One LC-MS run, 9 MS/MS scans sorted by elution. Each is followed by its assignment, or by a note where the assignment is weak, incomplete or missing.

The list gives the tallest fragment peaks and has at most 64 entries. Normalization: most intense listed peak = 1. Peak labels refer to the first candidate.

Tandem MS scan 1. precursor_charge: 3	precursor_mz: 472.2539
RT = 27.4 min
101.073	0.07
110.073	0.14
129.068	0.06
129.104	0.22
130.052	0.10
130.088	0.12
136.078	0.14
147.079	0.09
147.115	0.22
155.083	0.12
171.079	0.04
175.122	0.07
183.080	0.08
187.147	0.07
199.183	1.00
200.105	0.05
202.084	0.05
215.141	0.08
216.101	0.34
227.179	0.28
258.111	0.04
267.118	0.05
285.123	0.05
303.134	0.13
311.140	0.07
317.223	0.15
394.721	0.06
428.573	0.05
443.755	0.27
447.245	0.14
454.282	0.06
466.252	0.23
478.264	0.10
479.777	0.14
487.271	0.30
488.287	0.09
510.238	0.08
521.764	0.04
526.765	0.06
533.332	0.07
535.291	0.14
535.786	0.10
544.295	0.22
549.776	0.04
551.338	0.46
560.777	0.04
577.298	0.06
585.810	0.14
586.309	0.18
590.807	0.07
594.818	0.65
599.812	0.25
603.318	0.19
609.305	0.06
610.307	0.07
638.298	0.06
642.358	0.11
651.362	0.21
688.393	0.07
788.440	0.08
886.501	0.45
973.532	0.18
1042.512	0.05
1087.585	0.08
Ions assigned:
ion	m/z
a1	101.073
y1	175.122
b2-NH3	183.080
b2	200.105
b3-NH3	311.140
y6^2	394.721
precursor-H2O^3	466.252
y8^2	479.777
y4	488.287
b5-H2O	510.238
y9-H2O^2	535.291
y9-NH3^2	535.786
y9^2	544.295
y10-NH3^2	599.812
y5	603.318
b6-H2O	609.305
y6	788.440
y9	1087.585
Candidate sequences:
#1 QAQEAVK[+57.0215]DEAIR (prob. 90%)

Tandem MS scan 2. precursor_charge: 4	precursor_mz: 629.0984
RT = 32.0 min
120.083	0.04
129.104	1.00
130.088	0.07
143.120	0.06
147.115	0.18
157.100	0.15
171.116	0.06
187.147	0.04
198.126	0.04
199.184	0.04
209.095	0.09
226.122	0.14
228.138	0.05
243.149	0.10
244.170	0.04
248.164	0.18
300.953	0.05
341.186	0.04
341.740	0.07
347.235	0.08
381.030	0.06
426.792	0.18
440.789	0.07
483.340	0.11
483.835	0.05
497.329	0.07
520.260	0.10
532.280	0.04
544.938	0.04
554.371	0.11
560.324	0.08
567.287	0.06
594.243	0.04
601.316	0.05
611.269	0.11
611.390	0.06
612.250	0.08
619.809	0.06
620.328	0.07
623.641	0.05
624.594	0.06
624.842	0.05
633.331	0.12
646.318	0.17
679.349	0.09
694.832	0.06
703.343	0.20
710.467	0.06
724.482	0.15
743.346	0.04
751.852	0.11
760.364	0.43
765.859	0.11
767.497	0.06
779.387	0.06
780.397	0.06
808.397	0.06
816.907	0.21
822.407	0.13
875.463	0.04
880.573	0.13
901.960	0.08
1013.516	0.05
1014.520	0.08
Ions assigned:
ion	m/z
a2	129.104
y1-NH3	130.088
int. GL-CO	143.120
y1	147.115
b2	157.100
int. GL	171.116
int. LN	228.138
int. NK	243.149
y2	248.164
y3	347.235
b9^2	440.789
b10^2	497.329
y15^3	544.938
y10^2	567.287
b6	611.390
precursor-NH3^4	624.594
precursor-NH3^4 M+1	624.842
y6	633.331
y12^2	646.318
y13-NH3^2	694.832
y13^2	703.343
b7	710.467
y14-NH3^2	751.852
y14^2	760.364
b8	767.497
y15-NH3^2	808.397
y15^2	816.907
y8	875.463
b9	880.573
y17^2	901.960
Candidate sequences:
#1 GVKKPTVGLLNNGTEENKGNDVTK at M+1 (prob. 99%)
Protein's organism: Carnobacterium divergens

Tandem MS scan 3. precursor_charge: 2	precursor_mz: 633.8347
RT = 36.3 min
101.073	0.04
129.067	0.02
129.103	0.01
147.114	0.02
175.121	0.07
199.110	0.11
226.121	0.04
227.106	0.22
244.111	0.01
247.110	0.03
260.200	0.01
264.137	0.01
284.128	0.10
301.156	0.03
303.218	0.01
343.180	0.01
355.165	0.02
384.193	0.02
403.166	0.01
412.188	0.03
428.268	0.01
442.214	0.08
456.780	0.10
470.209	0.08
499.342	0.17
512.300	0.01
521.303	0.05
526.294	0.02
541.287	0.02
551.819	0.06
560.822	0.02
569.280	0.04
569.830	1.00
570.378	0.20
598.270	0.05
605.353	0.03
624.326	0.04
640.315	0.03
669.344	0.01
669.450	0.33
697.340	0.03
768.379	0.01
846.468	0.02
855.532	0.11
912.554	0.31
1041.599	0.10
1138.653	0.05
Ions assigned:
ion	m/z
a1	101.073
y1-H2O	129.103
y1	147.114
y2	260.200
a2	264.137
b3-NH3	403.166
precursor-H2O^2	624.326
y7	846.468
Candidate sequences:
#1 QYQSQEELLK at M+1 (prob. 50%)
#2 KNEM[+15.9949]INNFIK (prob. 10%)
More than one peptide fits the precursor and some of the fragments.

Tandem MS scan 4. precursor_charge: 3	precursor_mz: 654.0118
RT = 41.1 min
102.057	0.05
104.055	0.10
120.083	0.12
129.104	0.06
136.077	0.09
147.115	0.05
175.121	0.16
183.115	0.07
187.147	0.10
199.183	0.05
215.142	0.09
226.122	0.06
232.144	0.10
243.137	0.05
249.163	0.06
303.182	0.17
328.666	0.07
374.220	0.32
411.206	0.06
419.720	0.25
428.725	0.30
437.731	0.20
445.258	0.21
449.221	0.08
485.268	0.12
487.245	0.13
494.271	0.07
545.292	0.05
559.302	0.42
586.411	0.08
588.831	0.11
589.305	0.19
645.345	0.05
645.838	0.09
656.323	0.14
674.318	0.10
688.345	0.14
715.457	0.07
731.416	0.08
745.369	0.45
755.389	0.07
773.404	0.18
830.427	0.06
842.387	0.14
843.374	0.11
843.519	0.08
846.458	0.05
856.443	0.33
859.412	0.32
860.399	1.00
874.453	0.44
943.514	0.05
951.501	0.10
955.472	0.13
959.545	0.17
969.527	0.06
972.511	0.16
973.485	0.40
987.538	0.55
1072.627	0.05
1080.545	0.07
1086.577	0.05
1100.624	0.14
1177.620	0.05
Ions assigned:
ion	m/z
a1	102.057
immonium Y	136.077
y1	175.121
int. TI-CO	187.147
int. TI	215.142
int. PQ	226.122
y2	232.144
y3	303.182
b5-H2O^2	328.666
y4	374.220
b7-H2O^2	428.725
b7^2	437.731
y5	445.258
b3	449.221
b8-H2O^2	485.268
y10^2	487.245
b8^2	494.271
int. YRPQ	545.292
y6	559.302
b5-H2O	656.323
y7	688.345
y8	745.369
b6-H2O	755.389
b6	773.404
y9-H2O	842.387
y9-NH3	843.374
a7	846.458
b7-H2O	856.443
y9	860.399
b7	874.453
y10-H2O	955.472
a8	959.545
b8-H2O	969.527
y10	973.485
b8	987.538
a9	1072.627
y11	1086.577
b9	1100.624
Candidate sequences:
#1 EYRPQVTILN[+0.9840]GENAAAGR (prob. 99%)

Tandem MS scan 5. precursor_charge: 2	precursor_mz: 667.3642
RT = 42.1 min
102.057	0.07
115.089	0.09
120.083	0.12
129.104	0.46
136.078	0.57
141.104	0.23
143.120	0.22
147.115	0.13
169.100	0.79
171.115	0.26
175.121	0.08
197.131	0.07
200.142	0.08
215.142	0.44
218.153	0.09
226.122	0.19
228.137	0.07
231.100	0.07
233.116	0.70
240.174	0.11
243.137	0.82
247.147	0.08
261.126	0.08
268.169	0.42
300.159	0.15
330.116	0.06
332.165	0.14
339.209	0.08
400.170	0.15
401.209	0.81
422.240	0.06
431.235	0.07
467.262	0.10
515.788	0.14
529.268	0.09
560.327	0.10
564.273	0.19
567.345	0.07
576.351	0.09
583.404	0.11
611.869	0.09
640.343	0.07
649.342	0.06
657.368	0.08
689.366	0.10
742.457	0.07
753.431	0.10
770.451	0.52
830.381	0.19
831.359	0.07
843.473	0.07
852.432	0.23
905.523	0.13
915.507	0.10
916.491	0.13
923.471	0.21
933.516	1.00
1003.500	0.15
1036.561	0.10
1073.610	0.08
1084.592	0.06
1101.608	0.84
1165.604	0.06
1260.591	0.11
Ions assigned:
ion	m/z
immonium E	102.057
immonium Y	136.078
y2	233.116
int. PAV	268.169
int. YPA	332.165
y4	401.209
int. GIYP	431.235
b8^2	467.262
b9^2	515.788
y5	564.273
b6-NH3	640.343
b6	657.368
a7	742.457
b7-NH3	753.431
b7	770.451
a8	905.523
b8-H2O	915.507
b8-NH3	916.491
b8	933.516
a10	1073.610
b10	1101.608
Candidate sequences:
#1 KLTEQGIYPAVD (prob. 90%)

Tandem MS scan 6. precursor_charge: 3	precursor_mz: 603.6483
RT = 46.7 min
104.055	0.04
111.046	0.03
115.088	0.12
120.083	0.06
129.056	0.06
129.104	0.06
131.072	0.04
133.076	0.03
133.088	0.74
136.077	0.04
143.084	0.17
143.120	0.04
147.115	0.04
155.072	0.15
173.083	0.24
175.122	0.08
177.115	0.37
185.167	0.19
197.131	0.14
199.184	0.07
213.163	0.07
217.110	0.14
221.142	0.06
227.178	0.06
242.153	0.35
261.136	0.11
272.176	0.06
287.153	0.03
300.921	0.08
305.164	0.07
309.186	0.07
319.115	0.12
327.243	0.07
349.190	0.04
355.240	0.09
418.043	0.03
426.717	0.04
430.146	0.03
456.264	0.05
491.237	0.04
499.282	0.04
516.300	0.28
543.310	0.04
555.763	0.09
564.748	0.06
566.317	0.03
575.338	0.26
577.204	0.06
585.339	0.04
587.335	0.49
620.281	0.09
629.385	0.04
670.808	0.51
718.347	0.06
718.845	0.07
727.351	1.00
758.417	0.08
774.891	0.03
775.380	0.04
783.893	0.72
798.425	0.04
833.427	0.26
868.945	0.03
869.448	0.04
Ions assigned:
ion	m/z
immonium M	104.055
a2	115.088
immonium F	120.083
b2	143.084
y1	175.122
int. VI-CO	185.167
int. IL-CO	199.184
int. VI	213.163
int. IL	227.178
b3	242.153
a4	327.243
b4	355.240
y6^2	426.717
y7^2	491.237
y8^2	555.763
y9^2	620.281
y10^2	670.808
y11-H2O^2	718.347
y11-NH3^2	718.845
y11^2	727.351
y12-H2O^2	774.891
y12-NH3^2	775.380
y12^2	783.893
y13^2	833.427
y14^2	868.945
y14^2 M+1	869.448
Candidate sequences:
#1 AAVILTEEEFRENMR at M+1 (prob. 99%)

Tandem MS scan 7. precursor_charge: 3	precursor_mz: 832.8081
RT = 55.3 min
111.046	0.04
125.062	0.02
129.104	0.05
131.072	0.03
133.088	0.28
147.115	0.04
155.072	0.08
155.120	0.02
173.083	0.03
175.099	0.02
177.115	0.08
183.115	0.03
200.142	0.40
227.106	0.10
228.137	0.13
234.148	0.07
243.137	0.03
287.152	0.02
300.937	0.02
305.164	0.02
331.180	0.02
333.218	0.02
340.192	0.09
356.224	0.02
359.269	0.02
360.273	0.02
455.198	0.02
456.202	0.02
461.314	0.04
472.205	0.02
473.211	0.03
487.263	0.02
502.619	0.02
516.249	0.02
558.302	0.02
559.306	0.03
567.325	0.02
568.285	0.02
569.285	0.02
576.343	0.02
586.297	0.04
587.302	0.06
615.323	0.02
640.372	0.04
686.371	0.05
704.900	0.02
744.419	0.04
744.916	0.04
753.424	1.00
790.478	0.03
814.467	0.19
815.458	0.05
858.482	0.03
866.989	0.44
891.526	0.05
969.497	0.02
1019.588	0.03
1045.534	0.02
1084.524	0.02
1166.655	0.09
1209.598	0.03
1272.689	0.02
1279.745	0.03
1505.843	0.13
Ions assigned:
ion	m/z
y1-H2O	129.104
y1	147.115
int. NI-CO	200.142
int. PE	227.106
int. NI	228.137
y2	234.148
int. EI	243.137
y3	333.218
int. IPE	340.192
y4	461.314
int. PEIF	487.263
b5-H2O	558.302
b5-H2O M+1	559.306
y5	576.343
b6-H2O	615.323
y11^2	640.372
y12^2	704.900
y13-H2O^2	744.419
y13-NH3^2	744.916
y13^2	753.424
y7	790.478
y15-NH3^2	858.482
y15^2	866.989
y8	891.526
y9	1019.588
y10	1166.655
y11	1279.745
y13	1505.843
Candidate sequences:
#1 VIAEYGKNIPEIFQTTIDKVSK at M+3 (prob. 99%)
Protein's organism: Carnobacterium divergens

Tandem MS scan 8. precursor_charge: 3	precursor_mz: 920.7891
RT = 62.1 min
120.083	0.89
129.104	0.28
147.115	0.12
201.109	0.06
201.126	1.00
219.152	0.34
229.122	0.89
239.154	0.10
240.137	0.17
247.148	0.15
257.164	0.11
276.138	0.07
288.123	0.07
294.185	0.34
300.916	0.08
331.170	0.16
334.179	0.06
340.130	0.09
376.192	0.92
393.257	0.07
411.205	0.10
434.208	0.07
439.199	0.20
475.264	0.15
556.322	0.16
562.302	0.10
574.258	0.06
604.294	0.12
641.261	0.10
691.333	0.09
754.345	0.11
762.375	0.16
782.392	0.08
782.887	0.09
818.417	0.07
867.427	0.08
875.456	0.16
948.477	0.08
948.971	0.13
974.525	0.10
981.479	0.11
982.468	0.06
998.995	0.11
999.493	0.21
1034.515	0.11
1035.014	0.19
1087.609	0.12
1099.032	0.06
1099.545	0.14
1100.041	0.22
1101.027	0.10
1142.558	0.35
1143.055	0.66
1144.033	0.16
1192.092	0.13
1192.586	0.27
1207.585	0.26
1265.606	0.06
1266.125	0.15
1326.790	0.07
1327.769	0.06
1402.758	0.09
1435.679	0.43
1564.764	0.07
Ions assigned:
ion	m/z
immonium F	120.083
y1-H2O	129.104
y1	147.115
a2	201.126
int. FV-CO	219.152
b2	229.122
int. FV	247.148
int. QK	257.164
int. FQ	276.138
int. SEA	288.123
y2	294.185
int. FVS	334.179
b3	376.192
y3	393.257
int. TGFQ	434.208
b4	475.264
y4	556.322
b5	562.302
y9^2	604.294
b6	691.333
b7	762.375
y12^2	782.392
y12^2 M+1	782.887
y6	818.417
y15^2	948.477
y15^2 M+1	948.971
y7	981.479
y16^2	998.995
y16^2 M+1	999.493
y17^2	1034.515
y17^2 M+1	1035.014
y18^2	1099.032
y19^2	1142.558
y19^2 M+1	1143.055
y20^2	1192.092
y20^2 M+1	1192.586
y9	1207.585
y21^2	1265.606
y11	1435.679
Candidate sequences:
#1 DIFVSEATGFQKPMPEYFDYVFK at M+2 (prob. 98%)

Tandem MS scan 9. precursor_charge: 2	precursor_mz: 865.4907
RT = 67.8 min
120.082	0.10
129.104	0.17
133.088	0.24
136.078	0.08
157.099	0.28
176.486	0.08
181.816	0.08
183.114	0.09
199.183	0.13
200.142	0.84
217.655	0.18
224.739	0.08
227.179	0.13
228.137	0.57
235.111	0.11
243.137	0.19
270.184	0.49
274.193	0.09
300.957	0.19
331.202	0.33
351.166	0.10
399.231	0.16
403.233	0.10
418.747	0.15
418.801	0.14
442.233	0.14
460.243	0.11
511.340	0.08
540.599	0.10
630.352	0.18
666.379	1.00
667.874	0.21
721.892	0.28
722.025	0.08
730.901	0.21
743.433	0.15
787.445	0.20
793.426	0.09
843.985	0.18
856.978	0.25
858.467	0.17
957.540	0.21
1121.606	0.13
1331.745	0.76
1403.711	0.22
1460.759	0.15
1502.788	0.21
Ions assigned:
ion	m/z
immonium F	120.082
a1	129.104
b1	157.099
int. LN-CO	200.142
int. LN	228.137
int. IE	243.137
b2	270.184
y2	274.193
b3	399.231
y3	403.233
y11^2	666.379
y12-H2O^2	721.892
y12^2	730.901
y13^2	787.445
y6	793.426
precursor-NH3^2	856.978
y9	1121.606
y11	1331.745
Candidate sequences:
#1 [+43.0058]-LIEPLNTLFKDEVR (prob. 85%)

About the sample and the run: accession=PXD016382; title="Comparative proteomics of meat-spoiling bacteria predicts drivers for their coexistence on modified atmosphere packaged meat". Sample conditions: material: bacterial cells; medium: meat simulation medium; time: exponential growth phase. Protein cleavage by trypsin. Recorded with HCD fragmentation (instrument: Q Exactive HF-X).